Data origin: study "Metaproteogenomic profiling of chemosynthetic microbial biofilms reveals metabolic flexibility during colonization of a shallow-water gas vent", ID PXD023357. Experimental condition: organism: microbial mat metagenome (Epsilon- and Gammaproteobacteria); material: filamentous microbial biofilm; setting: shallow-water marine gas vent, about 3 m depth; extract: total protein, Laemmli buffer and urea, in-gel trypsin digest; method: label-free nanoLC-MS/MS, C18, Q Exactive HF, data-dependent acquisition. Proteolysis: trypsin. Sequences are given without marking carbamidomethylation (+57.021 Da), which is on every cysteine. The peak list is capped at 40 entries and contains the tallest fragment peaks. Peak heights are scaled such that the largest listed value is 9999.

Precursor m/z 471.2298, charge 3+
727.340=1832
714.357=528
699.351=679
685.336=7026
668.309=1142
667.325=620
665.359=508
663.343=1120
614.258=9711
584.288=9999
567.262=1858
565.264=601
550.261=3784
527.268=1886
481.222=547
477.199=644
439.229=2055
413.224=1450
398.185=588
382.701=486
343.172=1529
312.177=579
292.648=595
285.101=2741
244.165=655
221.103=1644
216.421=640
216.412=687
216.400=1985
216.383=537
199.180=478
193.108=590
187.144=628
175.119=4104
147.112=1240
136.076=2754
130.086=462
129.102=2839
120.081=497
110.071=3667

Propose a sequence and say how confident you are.
HM[+15.9949]LTDITGNTHR
Estimated confidence: 99%

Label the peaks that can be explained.
  584.288 y5+
  614.258 b5+
  685.336 y6+
  175.119 y1+
  550.261 b5-CH4SO+
  110.071 imm H
  285.101 b2+
  527.268 y4+
  567.262 y5-NH3+
  727.340 b6+
  221.103 b2-CH4SO+
  343.172 y6++
  413.224 y3+
  668.309 y6-NH3+
  663.343 b6-CH4SO+
  699.351 a6+
  477.199 internal-M[+15.9949]LTD
  667.325 y6-H2O+
  292.648 y5++
  398.185 b3+
  312.177 y2+
  481.222 b4-H2O+

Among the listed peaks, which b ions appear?
b2, b3, b5 and b6.

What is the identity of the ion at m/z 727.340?
What appears at m/z 727.340 is b6+, namely the first 6 residues (HMLTDI), charge 1+.